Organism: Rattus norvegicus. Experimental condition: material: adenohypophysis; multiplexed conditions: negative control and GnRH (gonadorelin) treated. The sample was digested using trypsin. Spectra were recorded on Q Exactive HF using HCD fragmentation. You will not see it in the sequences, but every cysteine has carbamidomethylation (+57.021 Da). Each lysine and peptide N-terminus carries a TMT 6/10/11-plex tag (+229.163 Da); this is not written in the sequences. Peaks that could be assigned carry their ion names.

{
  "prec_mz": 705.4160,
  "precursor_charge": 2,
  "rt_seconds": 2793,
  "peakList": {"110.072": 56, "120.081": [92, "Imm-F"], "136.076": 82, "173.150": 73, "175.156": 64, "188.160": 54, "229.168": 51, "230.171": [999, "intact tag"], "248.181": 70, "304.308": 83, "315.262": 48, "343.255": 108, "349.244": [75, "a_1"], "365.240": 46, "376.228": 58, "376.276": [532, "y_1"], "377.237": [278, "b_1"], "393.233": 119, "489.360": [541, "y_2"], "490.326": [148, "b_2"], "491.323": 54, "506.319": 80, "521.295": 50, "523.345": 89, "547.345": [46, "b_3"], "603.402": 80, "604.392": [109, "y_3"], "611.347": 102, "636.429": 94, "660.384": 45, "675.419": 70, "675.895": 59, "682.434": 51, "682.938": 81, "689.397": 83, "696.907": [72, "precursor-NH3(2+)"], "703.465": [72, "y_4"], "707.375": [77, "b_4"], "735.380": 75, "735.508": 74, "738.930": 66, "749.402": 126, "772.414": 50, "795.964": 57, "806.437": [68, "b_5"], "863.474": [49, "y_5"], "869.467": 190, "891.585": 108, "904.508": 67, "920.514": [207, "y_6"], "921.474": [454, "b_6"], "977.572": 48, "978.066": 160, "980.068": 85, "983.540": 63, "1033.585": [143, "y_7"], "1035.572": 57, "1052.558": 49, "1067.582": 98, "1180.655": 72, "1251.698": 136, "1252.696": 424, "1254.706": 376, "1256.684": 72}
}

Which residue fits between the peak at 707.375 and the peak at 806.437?
A difference of 99.062 is observed; it matches valine (V), residue mass 99.068.

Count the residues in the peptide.
Residues: 8.

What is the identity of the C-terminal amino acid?
Lysine, written K.

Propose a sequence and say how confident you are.
FLGCVDIK (prob. 99%)

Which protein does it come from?
26S proteasome non-ATPase regulatory subunit 13 (Psmd13, B0BN93), residues 179 to 186.

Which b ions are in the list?
b1, b2, b3, b4, b5 and b6.